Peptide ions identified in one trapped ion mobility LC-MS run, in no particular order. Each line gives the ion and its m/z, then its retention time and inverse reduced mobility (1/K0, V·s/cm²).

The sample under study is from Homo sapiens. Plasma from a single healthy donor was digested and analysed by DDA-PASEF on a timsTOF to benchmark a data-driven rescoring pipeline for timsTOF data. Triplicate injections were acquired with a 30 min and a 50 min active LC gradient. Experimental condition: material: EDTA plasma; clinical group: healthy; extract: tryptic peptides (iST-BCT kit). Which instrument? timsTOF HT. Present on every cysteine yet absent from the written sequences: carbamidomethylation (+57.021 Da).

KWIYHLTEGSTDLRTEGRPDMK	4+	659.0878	20.1	0.896
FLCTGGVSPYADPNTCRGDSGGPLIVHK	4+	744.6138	24.0	0.962
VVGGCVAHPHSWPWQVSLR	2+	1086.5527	26.6	1.214
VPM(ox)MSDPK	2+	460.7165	13.0	0.783
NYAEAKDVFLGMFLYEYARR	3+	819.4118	32.0	1.063
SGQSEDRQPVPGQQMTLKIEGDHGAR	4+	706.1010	18.3	0.930
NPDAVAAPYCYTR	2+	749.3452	19.5	1.000
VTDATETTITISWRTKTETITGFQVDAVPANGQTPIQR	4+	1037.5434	29.5	1.029
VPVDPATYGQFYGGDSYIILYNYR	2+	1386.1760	32.0	1.269
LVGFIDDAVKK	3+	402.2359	23.1	0.715
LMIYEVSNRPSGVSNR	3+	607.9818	22.3	0.810
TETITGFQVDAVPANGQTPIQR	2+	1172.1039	27.1	1.261